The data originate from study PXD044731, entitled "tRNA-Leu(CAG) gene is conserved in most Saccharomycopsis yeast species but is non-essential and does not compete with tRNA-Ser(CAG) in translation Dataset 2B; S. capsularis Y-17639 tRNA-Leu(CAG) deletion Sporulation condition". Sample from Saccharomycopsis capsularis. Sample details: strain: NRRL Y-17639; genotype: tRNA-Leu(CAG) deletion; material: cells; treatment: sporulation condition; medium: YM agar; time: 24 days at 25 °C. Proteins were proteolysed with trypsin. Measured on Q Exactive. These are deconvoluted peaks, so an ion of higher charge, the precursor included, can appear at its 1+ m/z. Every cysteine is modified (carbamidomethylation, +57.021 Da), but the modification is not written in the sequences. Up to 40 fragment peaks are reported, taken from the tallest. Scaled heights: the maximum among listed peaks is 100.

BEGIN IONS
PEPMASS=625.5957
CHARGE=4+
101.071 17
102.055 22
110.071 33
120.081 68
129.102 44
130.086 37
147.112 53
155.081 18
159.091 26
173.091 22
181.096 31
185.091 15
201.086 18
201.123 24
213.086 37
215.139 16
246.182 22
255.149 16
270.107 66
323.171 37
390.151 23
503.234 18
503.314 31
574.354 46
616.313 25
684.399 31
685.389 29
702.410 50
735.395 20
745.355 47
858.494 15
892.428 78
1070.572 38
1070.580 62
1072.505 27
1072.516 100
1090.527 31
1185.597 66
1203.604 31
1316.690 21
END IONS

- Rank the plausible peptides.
  1. DHHLIEFPTILLPDGVQAGSIVK [0.99]

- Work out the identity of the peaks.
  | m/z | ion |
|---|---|
| 1072.516 | b9-H2O |
| 892.428 | b7 |
| 120.081 | immonium F |
| 270.107 | int(PDG) |
| 1185.597 | b10-H2O |
| 1070.580 | y11 |
| 147.112 | y1 |
| 702.410 | y7 |
| 745.355 | b6 |
| 574.354 | y6 |
| 129.102 | y1-H2O |
| 130.086 | y1-NH3 |
| 213.086 | int(PD) |
| 110.071 | immonium H |
| 1203.604 | b10 |
| 1090.527 | b9 |
| 503.314 | y5 |
| 684.399 | y7-H2O |
| 685.389 | y7-NH3 |
| 616.313 | b5 |
| 201.123 | int(SI) |
| 390.151 | b3 |
| 246.182 | y2 |
| 102.055 | immonium E |
| 1316.690 | b11 |
| 503.234 | b4 |
| 101.071 | immonium Q |
| 215.139 | y4-NH3^2+ |
| 858.494 | y9 |
| 185.091 | int(PD-CO) |